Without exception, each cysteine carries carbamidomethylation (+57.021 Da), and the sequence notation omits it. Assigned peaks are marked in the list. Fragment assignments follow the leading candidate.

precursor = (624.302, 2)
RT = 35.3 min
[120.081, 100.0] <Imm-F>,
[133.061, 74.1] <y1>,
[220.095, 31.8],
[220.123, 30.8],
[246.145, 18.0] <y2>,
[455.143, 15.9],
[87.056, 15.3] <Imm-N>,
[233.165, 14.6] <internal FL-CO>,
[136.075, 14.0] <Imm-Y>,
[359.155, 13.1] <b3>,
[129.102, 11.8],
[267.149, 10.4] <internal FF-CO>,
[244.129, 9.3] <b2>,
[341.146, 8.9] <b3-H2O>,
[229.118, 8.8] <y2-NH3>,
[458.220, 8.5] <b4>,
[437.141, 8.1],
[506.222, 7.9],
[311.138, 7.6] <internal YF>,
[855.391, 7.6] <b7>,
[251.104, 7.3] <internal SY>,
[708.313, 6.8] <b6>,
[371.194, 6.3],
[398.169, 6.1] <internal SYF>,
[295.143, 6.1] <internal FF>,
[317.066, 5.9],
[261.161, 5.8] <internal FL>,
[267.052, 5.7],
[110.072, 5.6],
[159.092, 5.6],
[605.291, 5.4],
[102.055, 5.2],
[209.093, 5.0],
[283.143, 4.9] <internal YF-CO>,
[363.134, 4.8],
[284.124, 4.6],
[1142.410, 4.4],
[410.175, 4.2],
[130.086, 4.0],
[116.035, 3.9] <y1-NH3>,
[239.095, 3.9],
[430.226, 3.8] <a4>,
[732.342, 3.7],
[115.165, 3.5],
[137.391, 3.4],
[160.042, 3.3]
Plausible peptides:
#1 DKDVSYFFLN: 0.99
Mods: none; Calculated monoisotopic mass: 1246.5870 Da; Matched intensity: 65%; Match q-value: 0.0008; Species: Plasmodium falciparum; Precursor neutral mass: 1246.589 Da; Cleavage: one end was not made by the enzyme

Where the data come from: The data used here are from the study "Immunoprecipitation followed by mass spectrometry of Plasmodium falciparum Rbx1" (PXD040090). The sample material stems from Plasmodium falciparum 3D7. Sample details: treatment: Myc-Trap immunoprecipitation; extract: anti-Myc immunoprecipitate eluate. Digestion protease: trypsin. Recorded with HCD fragmentation (instrument: Q Exactive HF).